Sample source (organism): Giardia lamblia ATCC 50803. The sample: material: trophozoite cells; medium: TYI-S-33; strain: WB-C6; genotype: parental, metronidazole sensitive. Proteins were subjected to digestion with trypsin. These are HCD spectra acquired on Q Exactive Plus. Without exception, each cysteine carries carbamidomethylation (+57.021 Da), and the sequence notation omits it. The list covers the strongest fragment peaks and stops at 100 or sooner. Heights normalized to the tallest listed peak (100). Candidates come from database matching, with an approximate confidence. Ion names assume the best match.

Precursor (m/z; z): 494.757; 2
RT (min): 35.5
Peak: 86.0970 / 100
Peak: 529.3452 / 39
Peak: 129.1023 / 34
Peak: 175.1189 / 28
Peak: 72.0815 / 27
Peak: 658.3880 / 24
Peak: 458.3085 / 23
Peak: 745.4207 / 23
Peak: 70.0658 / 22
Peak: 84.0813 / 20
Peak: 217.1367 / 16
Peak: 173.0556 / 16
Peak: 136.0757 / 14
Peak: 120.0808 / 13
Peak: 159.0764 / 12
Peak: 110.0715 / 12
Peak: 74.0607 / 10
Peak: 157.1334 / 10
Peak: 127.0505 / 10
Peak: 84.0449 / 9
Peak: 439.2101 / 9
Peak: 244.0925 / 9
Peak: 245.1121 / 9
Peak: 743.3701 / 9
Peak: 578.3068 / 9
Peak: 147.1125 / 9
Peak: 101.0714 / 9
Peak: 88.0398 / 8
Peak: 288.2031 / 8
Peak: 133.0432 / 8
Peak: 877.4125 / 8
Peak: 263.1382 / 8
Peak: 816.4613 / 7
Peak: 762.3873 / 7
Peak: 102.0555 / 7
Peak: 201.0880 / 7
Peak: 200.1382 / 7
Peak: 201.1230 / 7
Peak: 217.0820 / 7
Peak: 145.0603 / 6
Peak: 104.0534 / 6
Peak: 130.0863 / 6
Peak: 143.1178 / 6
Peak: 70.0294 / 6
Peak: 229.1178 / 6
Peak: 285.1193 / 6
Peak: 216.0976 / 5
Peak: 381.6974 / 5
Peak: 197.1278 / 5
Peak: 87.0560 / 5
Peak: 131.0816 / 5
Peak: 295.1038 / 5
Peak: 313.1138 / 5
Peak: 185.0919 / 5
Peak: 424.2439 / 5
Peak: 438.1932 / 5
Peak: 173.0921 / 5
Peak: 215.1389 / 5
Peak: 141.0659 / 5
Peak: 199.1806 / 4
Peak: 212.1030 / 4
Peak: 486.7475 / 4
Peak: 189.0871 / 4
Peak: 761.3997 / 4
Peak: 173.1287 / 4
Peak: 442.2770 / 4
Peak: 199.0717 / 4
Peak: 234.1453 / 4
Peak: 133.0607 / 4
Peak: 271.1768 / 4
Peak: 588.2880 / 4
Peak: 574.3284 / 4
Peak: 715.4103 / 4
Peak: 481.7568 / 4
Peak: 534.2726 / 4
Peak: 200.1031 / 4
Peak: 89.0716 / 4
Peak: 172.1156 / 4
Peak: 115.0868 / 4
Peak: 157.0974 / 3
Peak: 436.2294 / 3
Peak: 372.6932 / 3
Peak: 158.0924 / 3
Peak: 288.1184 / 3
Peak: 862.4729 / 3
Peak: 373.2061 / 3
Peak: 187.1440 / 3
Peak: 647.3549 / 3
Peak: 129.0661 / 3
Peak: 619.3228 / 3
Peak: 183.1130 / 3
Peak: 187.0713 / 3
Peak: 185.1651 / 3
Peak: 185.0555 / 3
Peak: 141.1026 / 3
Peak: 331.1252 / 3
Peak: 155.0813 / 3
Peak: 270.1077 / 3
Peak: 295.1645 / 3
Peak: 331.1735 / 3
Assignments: immonium L/I = 86.0970 | y5 = 529.3452 | y1 = 175.1189 | y6 = 658.3880 | y4 = 458.3085 | y7 = 745.4207 | b2 = 173.0556 | immonium E-H2O = 84.0449 | b3 = 244.0925 | immonium D = 88.0398 | y2 = 288.2031 | y8 = 816.4613 | immonium E = 102.0555 | a2 = 145.0603 | a3 = 216.0976 | b4-H2O = 313.1138 | y2-NH3 = 271.1768 | y1-NH3 = 158.0924 | int ASE = 288.1184 | b4 = 331.1252 | int ASE-H2O = 270.1077
Suggested sequence: GDASEAGILR, 99%
Modifications: none
Backbone bonds with an ion: 7 of 9
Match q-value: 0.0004
From protein: Sodium/potassium-transporting ATPase subunit alpha (GL50803_0096670, A8BV45)
Location: 573-582
Species: Giardia intestinalis
Precursor neutral mass: 987.499 Da